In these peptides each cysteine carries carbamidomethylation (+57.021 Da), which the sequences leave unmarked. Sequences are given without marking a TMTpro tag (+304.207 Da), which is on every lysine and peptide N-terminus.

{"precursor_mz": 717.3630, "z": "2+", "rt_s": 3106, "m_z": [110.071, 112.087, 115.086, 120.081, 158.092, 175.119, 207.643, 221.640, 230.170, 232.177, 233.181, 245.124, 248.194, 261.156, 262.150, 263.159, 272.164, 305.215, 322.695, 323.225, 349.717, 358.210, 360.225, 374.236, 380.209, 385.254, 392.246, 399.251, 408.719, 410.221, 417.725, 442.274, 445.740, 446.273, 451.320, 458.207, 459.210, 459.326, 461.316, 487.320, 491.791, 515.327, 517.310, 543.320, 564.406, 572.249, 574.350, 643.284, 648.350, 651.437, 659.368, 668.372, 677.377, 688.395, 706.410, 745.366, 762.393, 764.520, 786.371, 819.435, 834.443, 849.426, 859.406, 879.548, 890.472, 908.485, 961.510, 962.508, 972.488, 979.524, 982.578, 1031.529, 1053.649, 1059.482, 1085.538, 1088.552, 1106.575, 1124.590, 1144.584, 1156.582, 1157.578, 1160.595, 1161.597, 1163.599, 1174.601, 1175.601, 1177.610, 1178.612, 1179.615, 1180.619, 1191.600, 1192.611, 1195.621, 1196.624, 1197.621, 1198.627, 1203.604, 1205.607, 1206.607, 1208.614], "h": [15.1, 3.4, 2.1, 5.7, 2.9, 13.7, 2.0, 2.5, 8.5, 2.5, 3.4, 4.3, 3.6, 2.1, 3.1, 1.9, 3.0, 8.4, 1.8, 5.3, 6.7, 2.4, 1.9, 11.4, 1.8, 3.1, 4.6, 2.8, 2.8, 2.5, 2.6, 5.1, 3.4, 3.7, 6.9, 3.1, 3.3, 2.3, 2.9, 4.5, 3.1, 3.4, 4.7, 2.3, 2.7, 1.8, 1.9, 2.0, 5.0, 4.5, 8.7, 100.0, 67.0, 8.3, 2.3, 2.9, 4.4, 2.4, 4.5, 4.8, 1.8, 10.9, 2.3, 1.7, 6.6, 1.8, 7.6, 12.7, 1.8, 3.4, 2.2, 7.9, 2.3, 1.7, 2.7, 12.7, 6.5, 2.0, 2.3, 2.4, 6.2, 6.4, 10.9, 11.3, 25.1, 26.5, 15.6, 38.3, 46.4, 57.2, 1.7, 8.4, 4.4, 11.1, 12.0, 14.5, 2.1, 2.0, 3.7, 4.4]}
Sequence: S(ph)ISNMAALSR [0.99]
Mods: phosphorylation on S1
Elemental formula: C50[13C]7H102N15[15N]2O21PS
Monoisotopic mass: 1432.7070 Da
Bonds covered: 9 of 9
Precursor neutral mass: 1432.711 Da
Termini: one end was not made by the enzyme
Order taken from the database: none
Ions assigned:
175.12	y1
262.15	y2
446.27	y4
517.31	y5
648.35	y6
762.39	y7
849.43	y8
962.51	y9
786.37	b4
1059.48	b7
158.09	y1-NH3
245.12	y2-NH3
358.21	y3-NH3
745.37	y7-NH3
487.32	b2-H3PO4
574.35	b3-H3PO4
688.40	b4-H3PO4
819.44	b5-H3PO4
890.47	b6-H3PO4
961.51	b7-H3PO4
668.37	p-H3PO4++
112.09	imm. R-NH3
305.22	whole tag

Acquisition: Organism: Homo sapiens. Conditions of this sample: strain: HEC-50B; material: cells; time: 12 days culture; extract: phosphopeptides (Fe-NTA enrichment); mixed conditions: wild type and MAPK14 knockout, 2D monolayer and 3D spheroid; fraction: 2. Digestion: trypsin. Instrument and fragmentation method: Orbitrap Exploris 480, HCD.